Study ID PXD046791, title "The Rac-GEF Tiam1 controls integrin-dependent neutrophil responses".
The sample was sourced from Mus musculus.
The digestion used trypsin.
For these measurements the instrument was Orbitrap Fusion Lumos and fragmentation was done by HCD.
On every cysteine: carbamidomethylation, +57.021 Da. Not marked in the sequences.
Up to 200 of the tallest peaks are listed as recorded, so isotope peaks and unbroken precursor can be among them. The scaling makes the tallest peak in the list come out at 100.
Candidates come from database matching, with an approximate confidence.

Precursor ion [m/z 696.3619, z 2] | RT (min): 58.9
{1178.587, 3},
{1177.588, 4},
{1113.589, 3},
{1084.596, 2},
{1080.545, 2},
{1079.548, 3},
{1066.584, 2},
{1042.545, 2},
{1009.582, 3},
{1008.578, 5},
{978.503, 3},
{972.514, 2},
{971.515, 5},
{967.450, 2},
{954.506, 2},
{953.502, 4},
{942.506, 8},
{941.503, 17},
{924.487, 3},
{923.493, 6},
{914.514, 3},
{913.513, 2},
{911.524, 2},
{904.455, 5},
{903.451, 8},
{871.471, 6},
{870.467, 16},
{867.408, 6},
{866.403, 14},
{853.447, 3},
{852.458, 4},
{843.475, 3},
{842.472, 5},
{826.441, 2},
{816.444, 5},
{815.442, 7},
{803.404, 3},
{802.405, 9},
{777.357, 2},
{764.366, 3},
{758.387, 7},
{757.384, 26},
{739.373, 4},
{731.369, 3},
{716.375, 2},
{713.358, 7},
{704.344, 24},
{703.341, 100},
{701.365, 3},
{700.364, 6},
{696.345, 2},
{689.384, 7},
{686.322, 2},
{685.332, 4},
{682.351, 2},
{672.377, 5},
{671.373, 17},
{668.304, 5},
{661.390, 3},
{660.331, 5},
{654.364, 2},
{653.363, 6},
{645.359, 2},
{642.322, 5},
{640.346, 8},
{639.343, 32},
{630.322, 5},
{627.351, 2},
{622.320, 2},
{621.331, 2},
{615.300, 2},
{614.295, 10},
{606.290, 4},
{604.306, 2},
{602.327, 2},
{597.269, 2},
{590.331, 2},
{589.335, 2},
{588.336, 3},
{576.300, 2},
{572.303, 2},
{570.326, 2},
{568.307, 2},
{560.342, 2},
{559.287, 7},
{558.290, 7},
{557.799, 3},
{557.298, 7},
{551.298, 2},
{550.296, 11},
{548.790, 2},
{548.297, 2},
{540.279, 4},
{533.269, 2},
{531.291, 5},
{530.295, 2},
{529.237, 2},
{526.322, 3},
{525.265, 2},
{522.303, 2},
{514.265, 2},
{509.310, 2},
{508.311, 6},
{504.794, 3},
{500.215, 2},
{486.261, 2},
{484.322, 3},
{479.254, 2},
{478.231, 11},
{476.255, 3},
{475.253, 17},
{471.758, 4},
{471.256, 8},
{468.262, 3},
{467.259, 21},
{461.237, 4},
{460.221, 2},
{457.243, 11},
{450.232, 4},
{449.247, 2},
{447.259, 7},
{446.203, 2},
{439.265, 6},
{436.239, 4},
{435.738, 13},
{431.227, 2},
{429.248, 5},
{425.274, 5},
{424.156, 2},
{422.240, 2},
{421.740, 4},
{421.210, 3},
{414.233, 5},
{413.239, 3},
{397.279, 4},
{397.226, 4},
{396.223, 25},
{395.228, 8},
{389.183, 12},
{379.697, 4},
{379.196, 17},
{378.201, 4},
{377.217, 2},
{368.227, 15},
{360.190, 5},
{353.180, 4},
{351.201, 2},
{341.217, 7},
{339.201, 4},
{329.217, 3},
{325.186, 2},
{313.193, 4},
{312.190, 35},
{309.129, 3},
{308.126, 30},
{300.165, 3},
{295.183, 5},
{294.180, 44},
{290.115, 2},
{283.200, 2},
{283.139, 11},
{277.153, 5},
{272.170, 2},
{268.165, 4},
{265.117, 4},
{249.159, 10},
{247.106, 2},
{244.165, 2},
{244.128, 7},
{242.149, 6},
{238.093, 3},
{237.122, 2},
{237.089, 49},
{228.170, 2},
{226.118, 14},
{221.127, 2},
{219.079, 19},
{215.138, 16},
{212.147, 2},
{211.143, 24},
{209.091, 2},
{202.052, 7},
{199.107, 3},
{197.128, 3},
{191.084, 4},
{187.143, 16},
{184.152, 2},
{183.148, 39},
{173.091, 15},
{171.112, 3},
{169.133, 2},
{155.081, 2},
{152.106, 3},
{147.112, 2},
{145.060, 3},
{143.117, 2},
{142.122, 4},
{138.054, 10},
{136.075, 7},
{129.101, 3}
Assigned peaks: 237.09 = y2 +M[+15.9949]A, 308.13 = y3 +A, 421.21 = y4 +L, 478.23 = y5 +G, 606.29 = y6 +Q, 703.34 = y7 +P, 866.40 = y8 +Y, 967.45 = y9 +T, 1177.59 = y11 +PI, 215.14 = b2 +LT, 312.19 = b3 +P, 425.27 = b4 +I, 526.32 = b5 +T, 689.38 = b6 +Y, 971.52 = b9 +PQG, 1084.60 = b10 +L, 173.09 = y2-CH4SO, 219.08 = y2-H2O, 244.13 = y3-CH4SO, 290.12 = y3-H2O, 414.23 = y5-CH4SO, 639.34 = y7-CH4SO, 802.41 = y8-CH4SO, 903.45 = y9-CH4SO, 1113.59 = y11-CH4SO, 197.13 = b2-H2O, 294.18 = b3-H2O, 508.31 = b5-H2O, 671.37 = b6-H2O, 953.50 = b9-H2O, 1066.58 = b10-H2O, 187.14 = a2, 397.28 = a4, 661.39 = a6, 242.15 = internal GLA, 283.14 = internal PQG, 360.19 = internal ITY-H2O, 378.20 = internal ITY, 389.18 = internal YPQ, 396.22 = internal PQGL, 413.24 = internal TPIT, 446.20 = internal YPQG, 467.26 = internal PQGLA, 475.25 = internal PITY, 572.30 = internal PITYP, 614.30 = internal PQGLAM[+15.9949], 700.36 = internal PITYPQ, 136.08 = imm(Y), 238.09 = y2 isotope, 295.18 = b3-H2O isotope, 309.13 = y3 isotope, 313.19 = b3 isotope, 397.23 = internal PQGL isotope, 468.26 = internal PQGLA isotope, 476.26 = internal PITY isotope, 509.31 = b5-H2O isotope, 615.30 = internal PQGLAM[+15.9949] isotope, 640.35 = y7-CH4SO isotope, 672.38 = b6-H2O isotope, 701.37 = internal PITYPQ isotope, 704.34 = y7 isotope, 803.40 = y8-CH4SO isotope, 867.41 = y8 isotope, 904.46 = y9-CH4SO isotope, 954.51 = b9-H2O isotope, 972.51 = b9 isotope, 1178.59 = y11 isotope
Proposed sequence: LTPITYPQGLAM[+15.9949]A (99%)
Modifications: oxidation on M12
Chemical formula: C63H102N14O19S
Calculated monoisotopic mass: 1390.7166 Da
Precursor mass error: -5.3 ppm
Share of listed intensity explained: 53%
Bonds covered: 10 of 12
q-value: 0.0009
Measured neutral mass: 1390.709 Da
Order taken from the database: L1-T2, M12-A13